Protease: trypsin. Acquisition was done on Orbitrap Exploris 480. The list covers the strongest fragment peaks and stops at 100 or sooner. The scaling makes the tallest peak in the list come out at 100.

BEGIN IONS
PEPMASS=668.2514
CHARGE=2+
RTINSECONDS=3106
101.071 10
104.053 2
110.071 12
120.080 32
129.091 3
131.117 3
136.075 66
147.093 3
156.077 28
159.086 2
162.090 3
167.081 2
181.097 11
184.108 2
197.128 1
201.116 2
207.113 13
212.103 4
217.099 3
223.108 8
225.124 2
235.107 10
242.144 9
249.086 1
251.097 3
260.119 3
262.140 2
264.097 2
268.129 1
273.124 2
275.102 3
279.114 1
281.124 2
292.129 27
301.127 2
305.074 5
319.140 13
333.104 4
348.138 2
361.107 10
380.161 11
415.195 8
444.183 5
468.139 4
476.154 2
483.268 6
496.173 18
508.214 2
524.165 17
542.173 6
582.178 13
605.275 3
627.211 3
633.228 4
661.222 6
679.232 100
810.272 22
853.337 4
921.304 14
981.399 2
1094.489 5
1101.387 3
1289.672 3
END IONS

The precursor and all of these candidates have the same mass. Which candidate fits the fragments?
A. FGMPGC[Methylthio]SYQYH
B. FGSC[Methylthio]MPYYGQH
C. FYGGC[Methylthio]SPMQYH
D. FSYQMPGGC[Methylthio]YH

Chosen: D (FSYQMPGGC[Methylthio]YH). The b and y ion matches total 2 for A, 2 for B, 3 for C and 8 for D.

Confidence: 99%
Explained peaks: 156.077 = y1 | 319.140 = y2 | 468.139 = y3 | 582.178 = y5 | 679.232 = y6 | 810.272 = y7 | 1101.387 = y9 | 235.107 = b2 | 301.127 = y2-H2O | 921.304 = y8-NH3 | 217.099 = b2-H2O | 380.161 = b3-H2O | 508.214 = b4-H2O | 207.113 = a2 | 212.103 = int. PGG | 292.129 = int. YQ | 524.165 = int. PGGC[Methylthio]Y | 101.071 = imm Q | 104.053 = imm M | 110.071 = imm H | 120.080 = imm F | 136.075 = imm Y